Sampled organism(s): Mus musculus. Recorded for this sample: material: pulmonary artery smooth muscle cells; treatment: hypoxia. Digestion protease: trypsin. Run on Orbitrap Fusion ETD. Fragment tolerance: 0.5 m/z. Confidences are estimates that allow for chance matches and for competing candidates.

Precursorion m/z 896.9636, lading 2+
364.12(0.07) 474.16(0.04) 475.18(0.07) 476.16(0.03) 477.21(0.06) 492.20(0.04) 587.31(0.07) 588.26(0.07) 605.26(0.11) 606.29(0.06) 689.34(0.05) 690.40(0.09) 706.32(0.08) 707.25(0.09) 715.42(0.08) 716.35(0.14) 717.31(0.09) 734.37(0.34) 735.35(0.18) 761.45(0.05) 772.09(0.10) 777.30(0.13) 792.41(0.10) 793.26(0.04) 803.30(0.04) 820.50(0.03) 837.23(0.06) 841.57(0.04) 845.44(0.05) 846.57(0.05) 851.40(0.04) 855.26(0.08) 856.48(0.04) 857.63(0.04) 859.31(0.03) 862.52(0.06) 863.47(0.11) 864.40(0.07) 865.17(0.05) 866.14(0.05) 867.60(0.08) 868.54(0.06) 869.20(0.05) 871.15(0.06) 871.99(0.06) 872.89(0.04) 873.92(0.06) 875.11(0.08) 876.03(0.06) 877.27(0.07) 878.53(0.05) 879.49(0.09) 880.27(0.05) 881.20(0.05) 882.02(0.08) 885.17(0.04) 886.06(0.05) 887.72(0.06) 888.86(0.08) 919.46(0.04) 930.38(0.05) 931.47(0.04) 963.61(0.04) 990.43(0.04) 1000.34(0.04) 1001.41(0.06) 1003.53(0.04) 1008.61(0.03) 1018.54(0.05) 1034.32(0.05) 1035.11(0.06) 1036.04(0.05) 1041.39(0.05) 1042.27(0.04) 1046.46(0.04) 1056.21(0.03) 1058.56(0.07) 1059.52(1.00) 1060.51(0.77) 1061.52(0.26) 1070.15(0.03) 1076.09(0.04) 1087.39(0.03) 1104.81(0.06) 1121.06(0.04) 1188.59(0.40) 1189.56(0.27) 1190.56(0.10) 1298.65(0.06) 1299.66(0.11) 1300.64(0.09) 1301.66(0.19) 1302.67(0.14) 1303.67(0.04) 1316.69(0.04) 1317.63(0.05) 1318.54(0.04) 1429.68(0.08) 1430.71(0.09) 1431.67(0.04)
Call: [-17.0265]-QHEVEEAANILTATRK 90%
Mods: cyclisation to pyroglutamate on the N-terminus
Calculated mass: 1791.9115 Da
Precursor mass error: +0.6 ppm
Explained intensity: 12%
Cleavages seen: 5 of 15
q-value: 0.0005
Organism: Mus musculus
Precursor neutral mass: 1791.913 Da
Annotated peaks:
y4: 475.18
y6: 689.34
y10: 1058.56
y12: 1316.69
b4: 477.21
b8: 877.27
y12-H2O: 1298.65
y12-NH3: 1299.66
b8-H2O: 859.31
b10-NH3: 1087.39
b12-NH3: 1301.66
a6: 707.25
b12-NH3 M+1: 1302.67